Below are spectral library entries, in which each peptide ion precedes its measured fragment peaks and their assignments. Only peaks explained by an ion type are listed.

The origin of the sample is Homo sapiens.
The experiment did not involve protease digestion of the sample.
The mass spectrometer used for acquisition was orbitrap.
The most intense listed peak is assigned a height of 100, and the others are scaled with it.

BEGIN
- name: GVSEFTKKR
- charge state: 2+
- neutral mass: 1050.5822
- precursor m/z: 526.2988
      M/Z         I     label
-----------------------------
   84.082         1 K-NH3 immonium
  120.081         2 F immonium
  129.103        40        a2
  157.098        15        b2
  175.119        11        y1
  189.088         3 int SE-CO
  199.072         1 int SE-H2O
  217.082         5    int SE
  226.119         3    b3-H2O
  230.151         1    int TK
  244.130         4        b3
  303.214         4        y2
  355.162         2    b4-H2O
  373.174         1        b4
  431.309         4        y3
  465.198         1  int SEFT
  532.357        14        y4
  662.402         1    y5-NH3
  679.426        33        y5
  808.465        17        y6
  877.486         9        b8
  878.476         3    y7-NH3
  895.500       100        y7
  994.566         5        y8
END
Probability: 99%

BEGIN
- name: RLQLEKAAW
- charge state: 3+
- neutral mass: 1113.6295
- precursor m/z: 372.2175
      M/Z         I     label
-----------------------------
   84.045        60 E-H2O immonium
   84.082        48 K-NH3 immonium
   86.097        98 L/I immonium
  101.072        25 Q immonium
  102.056        22 E immonium
  112.088         8 R-NH3 immonium
  143.082         6    int AA
  159.092        58 W immonium
  187.087         8    y1-H2O
  199.629        14     b3 2+
  205.097        32        y1
  242.198        14        a2
  270.193        65        b2
  276.136         8        y2
  311.171         6 int EKA-H2O
  329.183        14   int EKA
  370.257        16        a3
  381.225        10    b3-NH3
  398.252       100        b3
  400.218        12  int EKAA
  420.260        17     b7 2+
  442.267         8  int LEKA
  455.782        11     b8 2+
  475.269        16        y4
  483.342        15        a4
  494.307         8    b4-NH3
  511.338        22        b4
  586.297         8    y5-H2O
  604.309        21        y5
  612.381         7        a5
  623.354        10    b5-NH3
  640.382        38        b5
  768.469         9        b6
  821.503        68    b7-H2O
  893.520        11    b8-NH3
END
Probability: 99%

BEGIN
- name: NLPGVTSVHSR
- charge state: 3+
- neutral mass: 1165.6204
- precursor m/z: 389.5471
      M/Z         I     label
-----------------------------
   86.097        75 L/I immonium
  110.072        11 H immonium
  127.087         8 int PG-CO
  129.103        36 int GV-CO
  155.081        50    int PG
  157.097         8    int GV
  161.092        11 int TS-CO
  171.076         6 int TS-H2O
  173.128        10 int VT-CO
  175.119        34        y1
  183.114        29 int VT-H2O
  189.087         9    int TS
  200.140       100        a2
  201.122         8    int VT
  228.135        14        b2
  254.152        16   int PGV
  262.150        10        y2
  313.839        41     y9 3+
  343.683        14     y6 2+
  399.210        24        y3
  421.726        10     y8 2+
  461.246         8 y9-H2O 2+
  498.275        13        y4
  585.314        27        y5
  686.356        80        y6
  785.429        19        y7
  842.447        41        y8
  939.501        44        y9
END
Probability: 99%